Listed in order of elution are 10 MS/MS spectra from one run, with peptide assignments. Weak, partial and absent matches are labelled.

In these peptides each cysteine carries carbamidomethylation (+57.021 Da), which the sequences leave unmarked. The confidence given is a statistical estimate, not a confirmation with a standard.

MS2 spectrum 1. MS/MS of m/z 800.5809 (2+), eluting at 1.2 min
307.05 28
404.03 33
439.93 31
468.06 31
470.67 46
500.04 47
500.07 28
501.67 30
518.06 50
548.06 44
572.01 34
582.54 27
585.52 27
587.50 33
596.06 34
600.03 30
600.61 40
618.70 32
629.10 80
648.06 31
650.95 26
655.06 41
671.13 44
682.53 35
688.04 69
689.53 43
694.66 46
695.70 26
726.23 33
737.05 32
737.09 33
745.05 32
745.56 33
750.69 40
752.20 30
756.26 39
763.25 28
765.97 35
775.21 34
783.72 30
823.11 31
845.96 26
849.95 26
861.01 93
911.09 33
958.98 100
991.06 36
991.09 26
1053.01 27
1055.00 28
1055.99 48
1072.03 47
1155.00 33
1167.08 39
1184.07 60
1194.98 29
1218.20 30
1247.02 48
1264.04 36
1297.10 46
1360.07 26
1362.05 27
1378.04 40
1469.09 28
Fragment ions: none made
Putative peptide: no confident match
Neutral mass: 1599.147 Da

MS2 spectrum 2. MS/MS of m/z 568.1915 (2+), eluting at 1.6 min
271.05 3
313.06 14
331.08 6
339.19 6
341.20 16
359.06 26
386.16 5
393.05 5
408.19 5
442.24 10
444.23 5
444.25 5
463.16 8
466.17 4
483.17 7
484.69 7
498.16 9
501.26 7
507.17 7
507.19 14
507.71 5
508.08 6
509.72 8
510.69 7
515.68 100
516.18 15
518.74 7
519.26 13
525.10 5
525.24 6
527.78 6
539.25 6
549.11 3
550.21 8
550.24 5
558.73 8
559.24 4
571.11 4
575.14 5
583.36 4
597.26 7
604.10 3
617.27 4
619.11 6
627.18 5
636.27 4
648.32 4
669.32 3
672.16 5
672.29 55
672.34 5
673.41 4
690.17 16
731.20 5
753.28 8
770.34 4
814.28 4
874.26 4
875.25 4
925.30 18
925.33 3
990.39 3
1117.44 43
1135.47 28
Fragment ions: none made
Putative peptide: not identified
Neutral mass: 1134.368 Da

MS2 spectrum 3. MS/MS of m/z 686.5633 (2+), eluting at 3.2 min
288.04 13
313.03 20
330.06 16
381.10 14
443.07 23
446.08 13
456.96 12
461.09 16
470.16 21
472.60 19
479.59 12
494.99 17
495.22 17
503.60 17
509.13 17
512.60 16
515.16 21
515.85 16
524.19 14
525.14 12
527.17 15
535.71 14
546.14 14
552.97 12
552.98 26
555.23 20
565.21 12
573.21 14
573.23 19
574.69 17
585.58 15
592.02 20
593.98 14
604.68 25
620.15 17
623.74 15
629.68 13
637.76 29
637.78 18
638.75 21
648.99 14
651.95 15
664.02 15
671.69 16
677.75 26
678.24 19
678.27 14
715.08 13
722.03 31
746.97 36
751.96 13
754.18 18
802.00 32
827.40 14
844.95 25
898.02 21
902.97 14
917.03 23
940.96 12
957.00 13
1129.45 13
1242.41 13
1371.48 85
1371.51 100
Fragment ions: none made
Putative peptide: no peptide assigned
Neutral mass: 1371.112 Da

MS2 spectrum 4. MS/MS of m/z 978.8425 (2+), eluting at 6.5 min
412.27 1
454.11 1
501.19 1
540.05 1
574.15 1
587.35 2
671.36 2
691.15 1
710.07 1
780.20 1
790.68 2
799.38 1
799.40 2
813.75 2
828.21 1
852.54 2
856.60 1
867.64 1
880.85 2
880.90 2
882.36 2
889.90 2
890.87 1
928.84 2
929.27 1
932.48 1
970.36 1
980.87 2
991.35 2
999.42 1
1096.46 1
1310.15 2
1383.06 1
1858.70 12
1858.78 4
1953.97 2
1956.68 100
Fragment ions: none made
Putative peptide: unassigned
Neutral mass: 1955.670 Da

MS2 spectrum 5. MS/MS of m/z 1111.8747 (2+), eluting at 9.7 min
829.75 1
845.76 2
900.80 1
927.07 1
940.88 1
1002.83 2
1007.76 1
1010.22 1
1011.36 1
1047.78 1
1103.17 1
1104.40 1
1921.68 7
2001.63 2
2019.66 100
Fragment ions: none made
Putative peptide: no reliable match
Neutral mass: 2221.735 Da

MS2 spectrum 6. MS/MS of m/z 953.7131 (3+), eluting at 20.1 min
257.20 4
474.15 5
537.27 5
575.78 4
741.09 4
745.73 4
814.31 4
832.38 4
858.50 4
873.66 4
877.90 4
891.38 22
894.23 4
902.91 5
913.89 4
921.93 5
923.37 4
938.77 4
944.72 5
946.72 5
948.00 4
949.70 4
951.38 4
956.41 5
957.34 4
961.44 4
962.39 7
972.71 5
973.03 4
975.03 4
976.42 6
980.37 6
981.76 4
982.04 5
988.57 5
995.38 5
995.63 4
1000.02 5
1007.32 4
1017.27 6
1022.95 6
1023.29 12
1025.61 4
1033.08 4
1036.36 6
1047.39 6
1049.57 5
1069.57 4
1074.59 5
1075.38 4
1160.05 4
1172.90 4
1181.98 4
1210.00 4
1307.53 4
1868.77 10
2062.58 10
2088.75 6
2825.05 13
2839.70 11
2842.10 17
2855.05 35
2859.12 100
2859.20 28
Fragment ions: none made
Putative peptide: unknown
Neutral mass: 2858.117 Da

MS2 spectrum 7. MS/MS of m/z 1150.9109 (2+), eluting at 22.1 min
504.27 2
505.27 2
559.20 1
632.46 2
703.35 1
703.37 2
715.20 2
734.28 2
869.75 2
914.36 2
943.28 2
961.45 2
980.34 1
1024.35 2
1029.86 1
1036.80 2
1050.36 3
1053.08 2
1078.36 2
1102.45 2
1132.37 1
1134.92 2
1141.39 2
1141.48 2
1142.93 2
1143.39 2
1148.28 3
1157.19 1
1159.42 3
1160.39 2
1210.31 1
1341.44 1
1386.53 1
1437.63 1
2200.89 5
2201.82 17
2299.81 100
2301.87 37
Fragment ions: none made
Putative peptide: unknown
Neutral mass: 2299.807 Da

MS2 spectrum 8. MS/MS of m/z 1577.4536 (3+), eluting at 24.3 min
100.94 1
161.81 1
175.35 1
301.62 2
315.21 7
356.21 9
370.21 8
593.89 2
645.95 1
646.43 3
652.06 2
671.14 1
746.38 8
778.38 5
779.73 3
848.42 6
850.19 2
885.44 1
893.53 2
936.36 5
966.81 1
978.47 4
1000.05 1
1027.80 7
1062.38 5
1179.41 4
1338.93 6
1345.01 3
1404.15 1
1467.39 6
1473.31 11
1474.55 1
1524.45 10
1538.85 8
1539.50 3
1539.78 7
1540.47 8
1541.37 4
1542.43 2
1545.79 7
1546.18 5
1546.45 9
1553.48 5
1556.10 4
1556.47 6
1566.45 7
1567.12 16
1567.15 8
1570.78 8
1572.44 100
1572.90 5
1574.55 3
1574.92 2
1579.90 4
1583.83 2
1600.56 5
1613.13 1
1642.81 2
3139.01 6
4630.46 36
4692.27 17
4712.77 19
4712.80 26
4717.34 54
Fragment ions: none made
Putative peptide: no reliable match
Neutral mass: 4729.339 Da

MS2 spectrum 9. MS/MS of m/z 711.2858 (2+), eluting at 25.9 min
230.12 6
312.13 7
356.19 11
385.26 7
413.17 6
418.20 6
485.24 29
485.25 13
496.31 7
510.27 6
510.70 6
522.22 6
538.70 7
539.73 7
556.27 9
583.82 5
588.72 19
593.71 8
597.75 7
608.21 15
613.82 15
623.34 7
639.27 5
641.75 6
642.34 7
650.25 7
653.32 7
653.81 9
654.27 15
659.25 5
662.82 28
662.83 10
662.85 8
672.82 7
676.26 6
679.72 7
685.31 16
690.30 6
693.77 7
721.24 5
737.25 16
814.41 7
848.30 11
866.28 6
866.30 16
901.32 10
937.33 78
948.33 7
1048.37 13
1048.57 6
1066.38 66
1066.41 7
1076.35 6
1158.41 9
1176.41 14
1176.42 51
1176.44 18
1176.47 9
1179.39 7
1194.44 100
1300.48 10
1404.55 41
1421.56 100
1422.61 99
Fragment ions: none made
Putative peptide: no reliable match
Neutral mass: 1420.557 Da

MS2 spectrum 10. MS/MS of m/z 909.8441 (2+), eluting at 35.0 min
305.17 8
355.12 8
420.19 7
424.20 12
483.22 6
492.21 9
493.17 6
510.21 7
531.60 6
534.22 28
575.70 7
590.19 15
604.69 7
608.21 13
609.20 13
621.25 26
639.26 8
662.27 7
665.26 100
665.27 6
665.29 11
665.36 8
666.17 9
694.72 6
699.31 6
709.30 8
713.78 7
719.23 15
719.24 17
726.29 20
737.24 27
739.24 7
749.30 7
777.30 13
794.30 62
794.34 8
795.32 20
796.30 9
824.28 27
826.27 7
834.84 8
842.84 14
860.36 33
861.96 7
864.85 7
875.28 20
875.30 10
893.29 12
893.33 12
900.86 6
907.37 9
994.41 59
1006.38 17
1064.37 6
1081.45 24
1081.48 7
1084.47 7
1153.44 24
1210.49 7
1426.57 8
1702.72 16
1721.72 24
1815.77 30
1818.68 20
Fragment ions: none made
Putative peptide: unidentified
Neutral mass: 1817.674 Da

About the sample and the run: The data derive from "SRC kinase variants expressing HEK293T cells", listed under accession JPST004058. Sample organism: Homo sapiens. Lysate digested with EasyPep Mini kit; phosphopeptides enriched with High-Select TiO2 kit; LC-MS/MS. Recorded for this sample: strain: HEK293T; material: cell lysate; extract: TiO2 phosphopeptide enrichment. Enzyme: trypsin.